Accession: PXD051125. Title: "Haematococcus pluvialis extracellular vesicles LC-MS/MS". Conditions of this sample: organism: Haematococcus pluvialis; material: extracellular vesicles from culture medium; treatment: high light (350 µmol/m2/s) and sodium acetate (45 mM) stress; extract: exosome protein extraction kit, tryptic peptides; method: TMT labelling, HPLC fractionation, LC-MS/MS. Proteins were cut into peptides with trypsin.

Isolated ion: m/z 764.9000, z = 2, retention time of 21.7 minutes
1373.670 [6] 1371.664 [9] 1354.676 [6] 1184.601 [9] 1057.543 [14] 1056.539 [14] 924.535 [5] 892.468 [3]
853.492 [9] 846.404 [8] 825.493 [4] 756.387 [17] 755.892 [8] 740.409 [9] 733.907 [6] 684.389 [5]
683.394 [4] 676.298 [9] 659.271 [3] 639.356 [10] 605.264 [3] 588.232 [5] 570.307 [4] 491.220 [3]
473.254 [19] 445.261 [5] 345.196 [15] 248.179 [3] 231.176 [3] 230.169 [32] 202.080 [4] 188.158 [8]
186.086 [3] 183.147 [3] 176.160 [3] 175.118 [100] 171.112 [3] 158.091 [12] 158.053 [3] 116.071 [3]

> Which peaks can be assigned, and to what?
175.118 y1; 491.220 y4; 605.264 y5; 676.298 y6; 846.404 y8; 1056.539 y10; 1184.601 y11; 345.196 b1; 473.254 b2; 570.307 b3; 683.394 b4; 740.409 b5; 853.492 b6; 924.535 b7; 1354.676 b11; 158.091 y1-NH3; 588.232 y5-NH3; 659.271 y6-NH3; 445.261 a2; 755.892 p-H2O 2+; 756.387 p-NH3 2+; 171.112 internal LG; 186.086 internal AN; 202.080 internal NS; 230.169 intact tag; 1057.543 y10 iso1

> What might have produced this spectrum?
[TMT6plex]-DQPLGIANNSDR
How sure: very high, 99%

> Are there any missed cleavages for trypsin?
The peptide contains none.

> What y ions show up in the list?
y1, y4, y5, y6, y8, y10 and y11.

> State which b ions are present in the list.
b1, b2, b3, b4, b5, b6, b7 and b11.

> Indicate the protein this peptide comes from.
ARM repeat-containing protein (HaLaN_21436, A0A699ZVZ4, Haematococcus lacustris), residues 209 to 220.